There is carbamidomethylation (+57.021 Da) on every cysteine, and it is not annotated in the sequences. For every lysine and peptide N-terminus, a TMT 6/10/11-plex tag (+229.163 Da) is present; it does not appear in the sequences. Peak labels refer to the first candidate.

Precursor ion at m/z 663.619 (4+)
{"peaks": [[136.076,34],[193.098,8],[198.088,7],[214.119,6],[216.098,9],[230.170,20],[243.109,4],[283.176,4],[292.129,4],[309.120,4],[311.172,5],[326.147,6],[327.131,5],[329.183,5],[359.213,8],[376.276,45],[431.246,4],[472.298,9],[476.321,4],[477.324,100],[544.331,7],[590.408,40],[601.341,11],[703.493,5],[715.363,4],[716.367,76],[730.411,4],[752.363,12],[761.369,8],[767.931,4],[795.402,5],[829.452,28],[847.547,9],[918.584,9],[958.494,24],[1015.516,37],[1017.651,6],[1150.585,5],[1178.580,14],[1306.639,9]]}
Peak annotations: y2 = 477.324 | b4 = 716.367 | y1 = 376.276 | y3 = 590.408 | b7 = 1015.516 | imm Y = 136.076 | b5 = 829.452 | b6 = 958.494 | whole tag = 230.170 | b8 = 1178.580 | b3 = 601.341 | y7 = 918.584 | b2 = 472.298 | b9 = 1306.639 | y6 = 847.547 | internal NT = 216.098 | b1 = 359.213 | internal NT-18 = 198.088 | y8 = 1017.651 | internal NTI-18 = 311.172 | y4 = 703.493 | internal NTI = 329.183 | a8 = 1150.585 | internal YQ = 292.129 | internal QN = 243.109
First choice: ELEDLEGYQNTIVAGSLITK
Posterior probability: 99%
Other contenders: none found
Explained intensity: 86%
Backbone bonds with an ion: 16 of 19
Source protein: Pre-mRNA-processing factor 40 homolog A (PRPF40A, O75400)
Residues: 214-233
Neutral mass: 2650.447 Da

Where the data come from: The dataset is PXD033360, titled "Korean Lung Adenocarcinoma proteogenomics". Sample from Homo sapiens. Recorded for this sample: material: lung tissue; clinical group: never-smoker lung adenocarcinoma without EGFR or ALK alteration; extract: tryptic peptides, high-pH reversed-phase fraction, global proteome; fraction: 10. Proteins were subjected to digestion with trypsin. Instrument: Q Exactive (fragmentation by HCD).